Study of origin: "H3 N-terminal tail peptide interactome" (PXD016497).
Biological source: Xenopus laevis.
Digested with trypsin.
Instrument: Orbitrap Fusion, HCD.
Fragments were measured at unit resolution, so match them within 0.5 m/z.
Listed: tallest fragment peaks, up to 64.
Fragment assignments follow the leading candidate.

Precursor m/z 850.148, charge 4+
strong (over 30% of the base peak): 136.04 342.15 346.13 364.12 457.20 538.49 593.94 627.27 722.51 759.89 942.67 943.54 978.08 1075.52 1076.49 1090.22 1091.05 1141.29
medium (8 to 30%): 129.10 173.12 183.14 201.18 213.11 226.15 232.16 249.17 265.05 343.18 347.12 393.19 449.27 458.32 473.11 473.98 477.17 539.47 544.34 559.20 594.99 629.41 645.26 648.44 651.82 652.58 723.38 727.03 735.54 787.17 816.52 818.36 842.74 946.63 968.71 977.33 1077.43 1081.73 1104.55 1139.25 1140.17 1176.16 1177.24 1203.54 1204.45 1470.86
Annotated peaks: 232.16 = y2+, 457.20 = y4+, 722.51 = y6+, 1075.52 = y9+, 538.49 = y9++, 1203.54 = y10+, 1139.25 = y19++, 759.89 = y19+++, 201.18 = b2+, 364.12 = b3+, 477.17 = b4+, 818.36 = b7+, 342.15 = y3-H2O+, 1176.16 = y21-H3PO4++, 183.14 = b2-H2O+, 346.13 = b3-H2O+, 1470.86 = b26-H3PO4++, 173.12 = a2+, 449.27 = a4+, 1090.22 = y19-H3PO4++ or y18++, 136.04 = immonium Y, 458.32 = y4+ M+1, 1076.49 = y9+ M+1
Possible peptides:
1) VTYIPDEMATPQS(ph)PSQQLQQPQQQHPQGR: more likely than not
2) VTYIPDEMAT(ph)PQSPSQQLQQPQQQHPQGR: less likely
Observed mass: 3396.563 Da